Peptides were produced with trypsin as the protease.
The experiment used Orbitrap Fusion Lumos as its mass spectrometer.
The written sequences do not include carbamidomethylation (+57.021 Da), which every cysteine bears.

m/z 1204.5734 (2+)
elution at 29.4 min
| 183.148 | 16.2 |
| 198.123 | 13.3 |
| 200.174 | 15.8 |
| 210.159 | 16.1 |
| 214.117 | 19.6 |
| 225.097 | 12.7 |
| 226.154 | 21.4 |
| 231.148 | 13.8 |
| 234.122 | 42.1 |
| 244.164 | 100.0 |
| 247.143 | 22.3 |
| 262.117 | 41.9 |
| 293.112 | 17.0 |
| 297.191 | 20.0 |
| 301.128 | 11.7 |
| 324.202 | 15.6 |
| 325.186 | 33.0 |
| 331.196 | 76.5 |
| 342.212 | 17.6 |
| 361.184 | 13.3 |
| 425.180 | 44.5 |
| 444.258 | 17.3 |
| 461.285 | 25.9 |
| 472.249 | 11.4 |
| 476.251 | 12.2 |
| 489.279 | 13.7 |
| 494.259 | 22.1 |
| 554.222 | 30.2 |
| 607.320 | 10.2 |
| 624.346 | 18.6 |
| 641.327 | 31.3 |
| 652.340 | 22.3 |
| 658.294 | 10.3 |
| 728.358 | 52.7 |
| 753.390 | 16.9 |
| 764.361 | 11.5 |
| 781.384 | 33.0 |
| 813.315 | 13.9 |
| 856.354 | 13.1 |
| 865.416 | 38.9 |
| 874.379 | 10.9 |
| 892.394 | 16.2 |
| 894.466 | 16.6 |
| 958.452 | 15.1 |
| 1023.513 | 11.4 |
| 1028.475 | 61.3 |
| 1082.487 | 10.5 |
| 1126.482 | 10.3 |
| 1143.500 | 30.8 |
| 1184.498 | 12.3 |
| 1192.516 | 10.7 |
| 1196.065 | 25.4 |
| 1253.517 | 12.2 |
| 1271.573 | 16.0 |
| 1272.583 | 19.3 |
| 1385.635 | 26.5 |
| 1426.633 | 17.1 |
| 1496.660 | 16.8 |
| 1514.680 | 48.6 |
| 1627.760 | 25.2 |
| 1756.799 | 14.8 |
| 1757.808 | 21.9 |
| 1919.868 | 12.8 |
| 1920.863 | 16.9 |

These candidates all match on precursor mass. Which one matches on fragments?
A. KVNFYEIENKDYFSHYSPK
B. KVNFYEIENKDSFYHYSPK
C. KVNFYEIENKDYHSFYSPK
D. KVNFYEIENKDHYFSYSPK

The answer is C, KVNFYEIENKDYHSFYSPK. A count of matched b and y ions gives 17 for A, 16 for B, 19 for C and 17 for D.

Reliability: confident, 99%
Labelled peaks: 200.174 is a2, 210.159 is b2-18, 214.117 is internal VN, 225.097 is internal HS, 226.154 is y2-18, 234.122 is internal NF-28, 244.164 is y2, 262.117 is internal NF, 293.112 is internal YE, 301.128 is internal YH, 324.202 is b3-18, 325.186 is b3-17, 331.196 is y3, 342.212 is b3, 361.184 is internal VNF, 425.180 is internal NFY, 461.285 is a4, 472.249 is b4-17, 476.251 is y4-18, 489.279 is b4, 494.259 is y4, 554.222 is internal NFYE, 624.346 is a5, 641.327 is y5, 652.340 is b5, 728.358 is y6, 753.390 is a6, 764.361 is b6-17, 781.384 is b6, 865.416 is y7, 894.466 is b7, 1023.513 is b8, 1028.475 is y8, 1082.487 is y17-17^2, 1126.482 is y9-17, 1143.500 is y9, 1196.065 is p-17^2, 1385.635 is y11, 1496.660 is y12-18, 1514.680 is y12, 1627.760 is y13, 1756.799 is y14, 1757.808 is y14 M+1, 1919.868 is y15, 1920.863 is y15 M+1